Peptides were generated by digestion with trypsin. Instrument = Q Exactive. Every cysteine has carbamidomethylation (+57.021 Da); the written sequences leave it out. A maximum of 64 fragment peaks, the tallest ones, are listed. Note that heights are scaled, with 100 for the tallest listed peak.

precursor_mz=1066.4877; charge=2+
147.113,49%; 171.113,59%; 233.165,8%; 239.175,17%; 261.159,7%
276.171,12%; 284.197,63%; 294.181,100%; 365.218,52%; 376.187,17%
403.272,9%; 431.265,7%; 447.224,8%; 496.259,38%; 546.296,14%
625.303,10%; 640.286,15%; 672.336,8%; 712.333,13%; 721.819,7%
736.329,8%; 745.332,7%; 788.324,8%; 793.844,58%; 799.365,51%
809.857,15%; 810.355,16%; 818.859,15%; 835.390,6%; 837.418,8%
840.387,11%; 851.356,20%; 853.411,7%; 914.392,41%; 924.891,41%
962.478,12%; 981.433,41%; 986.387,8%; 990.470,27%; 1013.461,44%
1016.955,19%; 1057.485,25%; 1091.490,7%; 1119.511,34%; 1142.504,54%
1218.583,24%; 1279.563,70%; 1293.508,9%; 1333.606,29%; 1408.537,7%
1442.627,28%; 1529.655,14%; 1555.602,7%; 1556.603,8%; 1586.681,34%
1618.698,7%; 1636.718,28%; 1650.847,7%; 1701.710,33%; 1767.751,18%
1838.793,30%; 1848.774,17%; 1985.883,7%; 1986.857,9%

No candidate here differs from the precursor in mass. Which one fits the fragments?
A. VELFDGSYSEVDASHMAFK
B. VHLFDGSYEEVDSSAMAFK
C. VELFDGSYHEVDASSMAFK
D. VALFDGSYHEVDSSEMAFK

D. Count of matched b and y ions: 11 for A, 10 for B, 11 for C and 36 for D.

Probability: 99%
Annotated peaks: y2+ (294.181), y11+ (1279.563), b3+ (284.197), b2+ (171.113), y14++ (793.844), y10+ (1142.504), y3+ (365.218), y7+ (799.365), y1+ (147.113), y9+ (1013.461), y16++ (924.891), y8+ (914.392), y17++ (981.433), y4+ (496.259), b10+ (1119.511), y14+ (1586.681), y15+ (1701.710), b17+ (1838.793), b12+ (1333.606), y12+ (1442.627), b15+ (1636.718), b9+ (990.470), parent-H2O++ (1057.485), b11+ (1218.583), y15++ (851.356), y18++ (1016.955), b16+ (1767.751), y16+ (1848.774), internal-LFD (376.187), b15-H2O++ iso1 (810.355), b15++ (818.859), b15-H2O++ (809.857), y11++ (640.286), b5+ (546.296), y13+ (1529.655), y6+ (712.333), a9+ (962.478), y2-H2O+ (276.171), y5+ (625.303), a4+ (403.272), internal-ALFD (447.224), b7-H2O+ (672.336), internal-LF-CO (233.165), b15-H2O+ (1618.698), internal-LF (261.159), b4+ (431.265), b14-H2O++ (745.332), b8+ (853.411), y12++ (721.819)